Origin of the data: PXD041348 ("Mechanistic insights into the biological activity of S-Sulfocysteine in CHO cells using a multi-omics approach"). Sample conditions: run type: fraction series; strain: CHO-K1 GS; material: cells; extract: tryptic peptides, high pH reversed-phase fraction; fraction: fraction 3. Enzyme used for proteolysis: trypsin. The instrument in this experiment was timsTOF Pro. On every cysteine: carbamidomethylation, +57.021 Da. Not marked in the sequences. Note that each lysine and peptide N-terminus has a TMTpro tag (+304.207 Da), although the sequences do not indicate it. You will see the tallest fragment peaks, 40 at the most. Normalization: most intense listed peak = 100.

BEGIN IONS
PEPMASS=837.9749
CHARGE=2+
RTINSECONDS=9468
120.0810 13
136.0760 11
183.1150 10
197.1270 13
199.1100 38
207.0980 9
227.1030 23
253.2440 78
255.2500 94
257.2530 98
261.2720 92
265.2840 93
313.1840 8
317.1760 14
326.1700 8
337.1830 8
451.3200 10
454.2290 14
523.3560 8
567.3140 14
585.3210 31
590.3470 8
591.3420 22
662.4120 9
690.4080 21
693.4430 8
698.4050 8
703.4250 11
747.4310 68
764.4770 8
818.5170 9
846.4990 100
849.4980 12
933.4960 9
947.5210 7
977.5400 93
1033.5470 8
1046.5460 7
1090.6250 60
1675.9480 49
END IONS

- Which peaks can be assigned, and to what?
  326.1700 → internal PEV
454.2290 → internal PEVQ
567.3140 → y5-H2O
585.3210 → y5
591.3420 → b3
662.4120 → a4
690.4080 → b4
698.4050 → y6
747.4310 → b5
846.4990 → b6
977.5400 → b7
1090.6250 → b8

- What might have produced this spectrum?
  TGQVGVMLPEVQL, 99%

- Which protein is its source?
  Protein AHNAK2 isoform X2 (Ahnak2, A0A9J7FZR3), residues 1699 to 1711.

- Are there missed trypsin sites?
  None present.

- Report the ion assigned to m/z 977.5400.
  At m/z 977.5400 the ion is b7, which denotes the first 7 residues (TGQVGVM), charge 1+.